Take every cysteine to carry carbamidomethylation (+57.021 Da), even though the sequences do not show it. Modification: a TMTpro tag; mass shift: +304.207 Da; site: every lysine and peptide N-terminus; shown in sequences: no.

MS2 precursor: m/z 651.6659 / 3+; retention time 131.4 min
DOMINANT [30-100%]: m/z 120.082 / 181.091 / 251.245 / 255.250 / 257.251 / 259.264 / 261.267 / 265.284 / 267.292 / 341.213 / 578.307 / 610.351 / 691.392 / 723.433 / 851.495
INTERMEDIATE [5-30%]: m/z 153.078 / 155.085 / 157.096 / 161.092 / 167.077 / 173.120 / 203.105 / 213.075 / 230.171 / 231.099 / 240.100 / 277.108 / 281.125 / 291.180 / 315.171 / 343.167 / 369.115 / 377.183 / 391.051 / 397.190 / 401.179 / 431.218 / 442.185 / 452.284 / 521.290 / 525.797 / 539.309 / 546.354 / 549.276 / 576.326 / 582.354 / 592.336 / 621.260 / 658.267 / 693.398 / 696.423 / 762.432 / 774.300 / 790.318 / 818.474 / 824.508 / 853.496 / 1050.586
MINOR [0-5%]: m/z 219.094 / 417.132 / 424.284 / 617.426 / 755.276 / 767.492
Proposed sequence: FSALQQALPTENTDN 0.99
PTMs: only the fixed ones
Formula: C78[13C]7H134N20[15N]2O30
Precursor error: -2.7 ppm
Explained intensity: 24%
Cleavages seen: 7 of 14
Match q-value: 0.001
Termini: one end was not made by the enzyme
What each peak is:
120.082 → immonium F
424.284 → a1
452.284 → b1
539.309 → b2
582.354 → a3
592.336 → b3-H2O
610.351 → b3
658.267 → internal PTENTD
723.433 → b4
790.318 → y7
851.495 → b5
1050.586 → b7

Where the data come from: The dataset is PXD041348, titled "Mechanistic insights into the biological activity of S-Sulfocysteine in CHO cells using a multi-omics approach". This sample is of Cricetulus griseus origin. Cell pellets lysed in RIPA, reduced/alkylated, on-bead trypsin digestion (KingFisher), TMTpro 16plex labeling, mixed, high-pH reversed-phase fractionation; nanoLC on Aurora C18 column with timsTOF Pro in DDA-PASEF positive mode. Conditions of this sample: run type: fraction series; strain: CHO-K1 GS; material: cells; extract: tryptic peptides, high pH reversed-phase fraction; fraction: fraction 2. Digestion protease: trypsin. The experiment used timsTOF Pro as its mass spectrometer.